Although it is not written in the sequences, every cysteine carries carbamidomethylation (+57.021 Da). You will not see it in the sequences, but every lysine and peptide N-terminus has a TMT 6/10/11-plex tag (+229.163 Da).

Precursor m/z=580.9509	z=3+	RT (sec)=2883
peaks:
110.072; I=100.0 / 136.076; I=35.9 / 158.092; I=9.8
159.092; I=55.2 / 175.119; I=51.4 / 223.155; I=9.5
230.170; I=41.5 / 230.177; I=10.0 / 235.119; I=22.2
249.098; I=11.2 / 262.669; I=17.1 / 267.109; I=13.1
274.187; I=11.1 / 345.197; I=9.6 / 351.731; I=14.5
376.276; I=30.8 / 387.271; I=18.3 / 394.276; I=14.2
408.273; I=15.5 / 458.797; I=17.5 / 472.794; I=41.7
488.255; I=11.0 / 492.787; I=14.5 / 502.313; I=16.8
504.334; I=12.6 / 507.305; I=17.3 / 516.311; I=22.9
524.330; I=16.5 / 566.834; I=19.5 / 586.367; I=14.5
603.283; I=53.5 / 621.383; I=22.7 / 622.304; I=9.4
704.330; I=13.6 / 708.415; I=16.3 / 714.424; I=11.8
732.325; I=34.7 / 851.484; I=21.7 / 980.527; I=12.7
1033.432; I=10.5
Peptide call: EEDEWDSPHIVR, 99%
PTMs: only the fixed ones | Molecular formula: C73[13C]4H114N19[15N]O26 | Theoretical neutral mass: 1739.8318 Da | Precursor error: -0.5 ppm | Explained intensity: 58% | Bond coverage: 9 of 11 | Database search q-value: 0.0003
Fragment annotation: 110.07: immonium H, 158.09: y1-NH3, 159.09: immonium W, 175.12: y1, 230.17: tag ion, 235.12: int(PH), 262.67: y4(2+), 274.19: y2, 387.27: y3, 488.26: b2, 507.31: y4-NH3, 524.33: y4, 603.28: b3, 621.38: y5, 704.33: a4, 708.42: y6, 732.33: b4, 1033.43: b6

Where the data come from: Species of origin: Homo sapiens. Sample details: run type: fraction series; material: cells; fraction: 2. Digestion of the proteins employed trypsin. The measurements used Q Exactive HF as the mass spectrometer and HCD for fragmentation.